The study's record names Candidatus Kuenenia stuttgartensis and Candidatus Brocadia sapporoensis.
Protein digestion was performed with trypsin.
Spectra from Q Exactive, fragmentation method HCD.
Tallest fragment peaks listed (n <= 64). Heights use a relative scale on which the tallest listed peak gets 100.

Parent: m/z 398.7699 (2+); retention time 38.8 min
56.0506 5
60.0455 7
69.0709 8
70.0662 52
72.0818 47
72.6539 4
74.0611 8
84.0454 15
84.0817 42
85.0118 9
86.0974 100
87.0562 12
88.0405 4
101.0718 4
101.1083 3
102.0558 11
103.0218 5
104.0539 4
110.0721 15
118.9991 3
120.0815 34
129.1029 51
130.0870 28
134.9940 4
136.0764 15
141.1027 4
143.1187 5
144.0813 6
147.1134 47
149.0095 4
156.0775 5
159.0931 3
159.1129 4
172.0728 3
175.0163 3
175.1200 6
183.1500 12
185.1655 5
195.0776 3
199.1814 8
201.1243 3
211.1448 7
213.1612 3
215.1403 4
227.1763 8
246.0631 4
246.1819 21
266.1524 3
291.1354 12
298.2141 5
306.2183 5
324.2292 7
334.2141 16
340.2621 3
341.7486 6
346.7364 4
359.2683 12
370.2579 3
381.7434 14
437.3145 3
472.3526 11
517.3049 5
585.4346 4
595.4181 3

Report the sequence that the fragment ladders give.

Converting the precursor at m/z 398.7699 (2+) to neutral mass gives 795.525 Da.

y series from the C-terminal end, starting value H2O + H+ (19.018):
y1 147.1134: +128.0956 = K
y2 246.1819: +99.0685 = V
y3 359.2683: +113.0864 = L/I
y4 472.3526: +113.0843 = L/I
y5 585.4346: +113.0820 = L/I
Spacing between the final y ion and MH+: 211.10 = a gap that could be N + P

So far the sequence reads [gap 211.10]LLLVK, with masses in place of the unread parts. Any L could be I.

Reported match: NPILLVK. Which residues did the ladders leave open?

The gap of 211.10 is NP, calculated 211.096.
Calculated mass 795.522 Da; observed 795.525 Da.

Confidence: 99%
Matched peaks: 70.07 = Imm-P | 72.08 = Imm-V | 84.08 = Imm-K-NH3 | 86.10 = Imm-L/I | 87.06 = a1 | 101.11 = Imm-K | 129.10 = y1-H2O | 130.09 = y1-NH3 | 147.11 = y1 | 183.15 = PI-CO internal | 185.17 = LV-CO internal | 195.08 = b2-NH3 | 199.18 = IL-CO internal | 211.14 = PI internal | 213.16 = LV internal | 227.18 = IL internal | 246.18 = y2 | 324.23 = PIL internal | 340.26 = ILL internal | 341.75 = y6++ | 359.27 = y3 | 437.31 = PILL internal | 472.35 = y4 | 585.43 = y5